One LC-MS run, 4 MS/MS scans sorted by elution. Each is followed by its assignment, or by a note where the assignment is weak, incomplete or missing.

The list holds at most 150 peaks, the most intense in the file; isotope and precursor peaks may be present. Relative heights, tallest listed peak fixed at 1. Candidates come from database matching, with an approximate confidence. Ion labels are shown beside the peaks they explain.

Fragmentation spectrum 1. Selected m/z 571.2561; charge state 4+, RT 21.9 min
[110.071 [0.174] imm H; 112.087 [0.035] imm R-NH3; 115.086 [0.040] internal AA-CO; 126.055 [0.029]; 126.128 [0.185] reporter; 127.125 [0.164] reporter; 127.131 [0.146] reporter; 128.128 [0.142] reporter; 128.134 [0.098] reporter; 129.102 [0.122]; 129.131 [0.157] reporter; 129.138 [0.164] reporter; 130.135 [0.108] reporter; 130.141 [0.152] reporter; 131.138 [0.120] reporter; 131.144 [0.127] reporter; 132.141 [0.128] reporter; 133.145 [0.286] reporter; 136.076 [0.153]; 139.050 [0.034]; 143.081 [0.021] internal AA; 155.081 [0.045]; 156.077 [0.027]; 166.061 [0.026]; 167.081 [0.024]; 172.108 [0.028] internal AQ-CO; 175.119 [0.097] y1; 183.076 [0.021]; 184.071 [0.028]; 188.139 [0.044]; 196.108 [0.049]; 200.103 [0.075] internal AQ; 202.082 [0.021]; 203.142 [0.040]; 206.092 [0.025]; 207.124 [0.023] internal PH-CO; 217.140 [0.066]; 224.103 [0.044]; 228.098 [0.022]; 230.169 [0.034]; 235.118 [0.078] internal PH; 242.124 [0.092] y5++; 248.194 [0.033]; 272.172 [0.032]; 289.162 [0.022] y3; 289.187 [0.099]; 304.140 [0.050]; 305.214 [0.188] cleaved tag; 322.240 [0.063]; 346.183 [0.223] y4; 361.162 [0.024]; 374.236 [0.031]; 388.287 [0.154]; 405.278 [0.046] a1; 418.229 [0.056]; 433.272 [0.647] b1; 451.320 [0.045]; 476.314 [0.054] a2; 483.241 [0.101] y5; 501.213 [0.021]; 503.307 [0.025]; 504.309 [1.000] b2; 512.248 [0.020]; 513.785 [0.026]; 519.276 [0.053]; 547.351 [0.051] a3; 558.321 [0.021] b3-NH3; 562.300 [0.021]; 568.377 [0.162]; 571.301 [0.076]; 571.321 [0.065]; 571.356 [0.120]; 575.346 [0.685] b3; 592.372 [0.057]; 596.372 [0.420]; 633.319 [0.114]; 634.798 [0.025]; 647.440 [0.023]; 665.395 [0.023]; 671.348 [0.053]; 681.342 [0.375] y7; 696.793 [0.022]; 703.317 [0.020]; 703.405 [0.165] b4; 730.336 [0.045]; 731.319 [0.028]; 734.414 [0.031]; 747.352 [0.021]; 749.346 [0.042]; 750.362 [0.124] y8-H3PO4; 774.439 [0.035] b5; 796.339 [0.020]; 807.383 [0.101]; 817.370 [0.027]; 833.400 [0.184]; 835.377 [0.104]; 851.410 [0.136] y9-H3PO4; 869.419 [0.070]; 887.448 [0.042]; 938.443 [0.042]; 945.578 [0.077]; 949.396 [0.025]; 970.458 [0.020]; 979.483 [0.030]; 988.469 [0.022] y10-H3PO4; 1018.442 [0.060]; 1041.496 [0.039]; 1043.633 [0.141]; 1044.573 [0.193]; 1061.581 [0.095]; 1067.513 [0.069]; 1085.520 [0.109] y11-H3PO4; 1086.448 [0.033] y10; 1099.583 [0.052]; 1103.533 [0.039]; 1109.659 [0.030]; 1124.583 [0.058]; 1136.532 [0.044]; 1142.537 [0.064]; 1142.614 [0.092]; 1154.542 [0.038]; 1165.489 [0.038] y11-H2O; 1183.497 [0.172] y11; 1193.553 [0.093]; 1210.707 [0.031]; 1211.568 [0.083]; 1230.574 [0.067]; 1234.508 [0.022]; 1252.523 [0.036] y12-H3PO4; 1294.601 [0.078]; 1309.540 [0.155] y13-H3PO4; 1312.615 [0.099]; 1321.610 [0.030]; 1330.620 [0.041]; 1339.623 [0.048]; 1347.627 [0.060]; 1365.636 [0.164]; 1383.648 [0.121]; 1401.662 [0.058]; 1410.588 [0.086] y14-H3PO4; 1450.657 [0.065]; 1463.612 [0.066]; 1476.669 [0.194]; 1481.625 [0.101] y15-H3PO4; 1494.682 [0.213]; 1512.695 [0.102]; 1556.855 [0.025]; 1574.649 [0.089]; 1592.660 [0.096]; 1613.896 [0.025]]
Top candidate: [+304.2071]-QAAQATGS[+79.9663]PHTS[+79.9663]PTHGGGR (prob. 95%)
Formula: C81[13C]7H143N29[15N]2O36P2
Theoretical neutral mass: 2280.9963 Da
Order not fixed by the main ion series: T6-S8, H10-S12, P13-T14

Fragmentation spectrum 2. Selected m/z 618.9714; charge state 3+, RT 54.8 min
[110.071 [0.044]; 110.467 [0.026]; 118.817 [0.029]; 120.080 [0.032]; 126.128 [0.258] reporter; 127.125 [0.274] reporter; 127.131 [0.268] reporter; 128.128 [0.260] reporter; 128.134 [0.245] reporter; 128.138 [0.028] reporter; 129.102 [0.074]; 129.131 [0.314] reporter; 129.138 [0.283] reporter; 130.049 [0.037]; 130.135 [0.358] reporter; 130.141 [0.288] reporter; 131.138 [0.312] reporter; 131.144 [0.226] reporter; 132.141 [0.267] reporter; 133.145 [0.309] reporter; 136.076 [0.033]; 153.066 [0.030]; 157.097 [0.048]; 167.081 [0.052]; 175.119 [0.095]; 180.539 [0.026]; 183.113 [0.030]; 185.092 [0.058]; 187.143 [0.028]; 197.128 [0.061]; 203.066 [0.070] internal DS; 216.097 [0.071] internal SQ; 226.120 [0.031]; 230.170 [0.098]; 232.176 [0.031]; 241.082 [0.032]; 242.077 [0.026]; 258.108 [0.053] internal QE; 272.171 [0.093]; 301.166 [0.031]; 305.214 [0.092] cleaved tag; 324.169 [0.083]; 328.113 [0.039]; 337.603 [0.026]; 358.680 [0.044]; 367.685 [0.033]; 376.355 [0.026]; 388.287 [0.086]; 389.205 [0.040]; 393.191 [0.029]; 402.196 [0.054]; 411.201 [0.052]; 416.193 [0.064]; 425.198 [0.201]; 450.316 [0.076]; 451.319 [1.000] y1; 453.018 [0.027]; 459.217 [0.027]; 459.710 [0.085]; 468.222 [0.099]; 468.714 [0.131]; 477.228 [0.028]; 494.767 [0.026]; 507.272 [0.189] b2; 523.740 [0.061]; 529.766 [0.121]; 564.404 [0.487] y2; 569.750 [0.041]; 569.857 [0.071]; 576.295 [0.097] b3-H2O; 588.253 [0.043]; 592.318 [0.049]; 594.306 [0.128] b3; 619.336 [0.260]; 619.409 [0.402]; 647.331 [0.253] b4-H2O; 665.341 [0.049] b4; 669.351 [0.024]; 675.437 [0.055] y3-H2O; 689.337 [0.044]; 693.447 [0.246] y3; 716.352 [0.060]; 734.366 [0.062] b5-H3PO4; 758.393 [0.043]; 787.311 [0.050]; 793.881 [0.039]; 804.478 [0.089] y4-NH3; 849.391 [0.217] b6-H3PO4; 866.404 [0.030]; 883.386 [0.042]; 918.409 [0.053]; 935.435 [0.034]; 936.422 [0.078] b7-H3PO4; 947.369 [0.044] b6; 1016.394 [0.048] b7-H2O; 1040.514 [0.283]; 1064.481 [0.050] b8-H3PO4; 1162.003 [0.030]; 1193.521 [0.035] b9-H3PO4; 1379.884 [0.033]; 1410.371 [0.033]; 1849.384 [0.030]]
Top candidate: [+304.2071]-SDSAS[+79.9663]DSQEIK[+304.2071] (prob. 98%)
Formula: C61[13C]14H126N15[15N]4O32P
Theoretical neutral mass: 1853.8905 Da
Protein's organism: Rattus norvegicus
Order not fixed by the main ion series: S1-D2, S5-D6, S7-Q8

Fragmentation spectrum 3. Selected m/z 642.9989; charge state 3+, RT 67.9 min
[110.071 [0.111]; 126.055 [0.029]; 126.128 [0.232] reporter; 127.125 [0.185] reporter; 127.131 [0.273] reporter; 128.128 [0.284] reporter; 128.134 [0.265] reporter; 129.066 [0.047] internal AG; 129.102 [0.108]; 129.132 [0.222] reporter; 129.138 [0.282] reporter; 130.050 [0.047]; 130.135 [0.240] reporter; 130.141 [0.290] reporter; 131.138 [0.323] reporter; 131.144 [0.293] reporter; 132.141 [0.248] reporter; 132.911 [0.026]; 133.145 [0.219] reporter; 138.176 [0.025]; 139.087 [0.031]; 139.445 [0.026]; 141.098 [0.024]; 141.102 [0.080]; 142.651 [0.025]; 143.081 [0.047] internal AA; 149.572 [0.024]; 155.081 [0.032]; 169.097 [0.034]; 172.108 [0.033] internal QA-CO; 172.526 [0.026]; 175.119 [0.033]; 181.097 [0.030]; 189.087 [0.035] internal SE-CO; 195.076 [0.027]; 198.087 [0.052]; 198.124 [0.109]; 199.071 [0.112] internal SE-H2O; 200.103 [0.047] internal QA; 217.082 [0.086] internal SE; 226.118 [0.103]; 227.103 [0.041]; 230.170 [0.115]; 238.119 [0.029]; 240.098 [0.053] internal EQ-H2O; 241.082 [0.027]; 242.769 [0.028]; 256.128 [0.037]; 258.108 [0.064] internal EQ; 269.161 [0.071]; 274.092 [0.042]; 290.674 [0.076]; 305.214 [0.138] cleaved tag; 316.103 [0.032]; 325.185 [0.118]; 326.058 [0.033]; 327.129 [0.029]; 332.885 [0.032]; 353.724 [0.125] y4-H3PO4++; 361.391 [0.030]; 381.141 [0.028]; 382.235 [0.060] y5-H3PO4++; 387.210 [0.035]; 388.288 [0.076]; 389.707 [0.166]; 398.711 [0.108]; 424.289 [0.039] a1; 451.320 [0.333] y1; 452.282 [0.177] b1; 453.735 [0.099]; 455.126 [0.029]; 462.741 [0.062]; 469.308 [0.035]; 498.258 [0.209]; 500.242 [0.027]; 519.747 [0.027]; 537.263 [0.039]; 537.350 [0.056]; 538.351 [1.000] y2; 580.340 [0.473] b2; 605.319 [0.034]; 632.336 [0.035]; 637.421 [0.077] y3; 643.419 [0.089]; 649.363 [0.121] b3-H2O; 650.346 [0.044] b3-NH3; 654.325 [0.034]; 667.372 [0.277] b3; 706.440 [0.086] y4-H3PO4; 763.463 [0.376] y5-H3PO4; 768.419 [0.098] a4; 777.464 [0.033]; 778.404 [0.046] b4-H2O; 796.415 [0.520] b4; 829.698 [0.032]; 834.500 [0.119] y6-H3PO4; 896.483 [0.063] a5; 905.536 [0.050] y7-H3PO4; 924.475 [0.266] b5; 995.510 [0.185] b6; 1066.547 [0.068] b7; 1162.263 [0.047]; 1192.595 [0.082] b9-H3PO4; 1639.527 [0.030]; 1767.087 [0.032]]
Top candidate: [+304.2071]-FQSEQAAGS[+79.9663]VSK[+304.2071] (prob. 99%)
Formula: C68[13C]14H134N17[15N]4O29P
Theoretical neutral mass: 1925.9745 Da
Protein's organism: Rattus norvegicus
Order not fixed by the main ion series: G8-S9

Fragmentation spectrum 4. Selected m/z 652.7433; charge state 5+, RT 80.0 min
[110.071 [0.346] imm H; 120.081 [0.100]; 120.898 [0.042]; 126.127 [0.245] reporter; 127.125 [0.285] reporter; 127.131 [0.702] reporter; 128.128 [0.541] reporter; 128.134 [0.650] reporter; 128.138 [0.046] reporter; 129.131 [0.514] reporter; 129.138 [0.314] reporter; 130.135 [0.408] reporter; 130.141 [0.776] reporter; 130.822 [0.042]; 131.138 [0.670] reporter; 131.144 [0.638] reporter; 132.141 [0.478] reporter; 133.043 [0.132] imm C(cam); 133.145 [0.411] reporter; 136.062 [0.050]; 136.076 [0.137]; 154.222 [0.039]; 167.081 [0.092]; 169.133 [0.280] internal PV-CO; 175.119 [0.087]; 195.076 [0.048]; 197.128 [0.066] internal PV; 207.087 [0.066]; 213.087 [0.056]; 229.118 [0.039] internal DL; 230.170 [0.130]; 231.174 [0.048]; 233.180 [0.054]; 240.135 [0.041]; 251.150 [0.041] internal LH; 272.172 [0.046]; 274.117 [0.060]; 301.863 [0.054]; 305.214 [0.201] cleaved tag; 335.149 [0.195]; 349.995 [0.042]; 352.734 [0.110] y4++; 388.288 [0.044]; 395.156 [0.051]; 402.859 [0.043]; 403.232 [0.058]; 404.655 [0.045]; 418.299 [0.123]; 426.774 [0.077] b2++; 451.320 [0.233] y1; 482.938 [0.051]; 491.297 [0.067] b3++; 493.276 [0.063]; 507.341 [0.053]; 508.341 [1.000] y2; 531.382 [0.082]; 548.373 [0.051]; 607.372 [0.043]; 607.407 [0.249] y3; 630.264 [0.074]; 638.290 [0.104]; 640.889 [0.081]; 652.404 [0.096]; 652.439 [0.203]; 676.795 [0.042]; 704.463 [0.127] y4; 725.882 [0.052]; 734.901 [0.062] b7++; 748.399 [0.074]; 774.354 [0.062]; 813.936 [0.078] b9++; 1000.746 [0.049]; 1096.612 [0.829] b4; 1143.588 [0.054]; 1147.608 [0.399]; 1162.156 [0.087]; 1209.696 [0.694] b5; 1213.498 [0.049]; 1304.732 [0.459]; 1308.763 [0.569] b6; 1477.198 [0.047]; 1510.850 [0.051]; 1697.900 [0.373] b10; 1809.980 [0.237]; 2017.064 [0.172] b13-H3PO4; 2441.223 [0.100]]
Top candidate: [+304.2071]-DK[+304.2071]EDLVC[+57.0215]SAALHS[+79.9663]PQESPVGK[+304.2071] (prob. 50%); or [+304.2071]-DK[+304.2071]EDLVC[+57.0215]SAALHSPQES[+79.9663]PVGK[+304.2071] (prob. 45%)
Same sequence; the site is what is uncertain.
Protein's organism: Rattus norvegicus

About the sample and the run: The sample was taken from Rattus norvegicus. Recorded for this sample: material: hippocampus; time: young adult (8 weeks old at start); extract: phosphopeptide enrichment; tmt mix: ethanol gavage and water gavage rats; fraction: 3. Digestion: trypsin. Measurements were performed with Q Exactive HF as the instrument.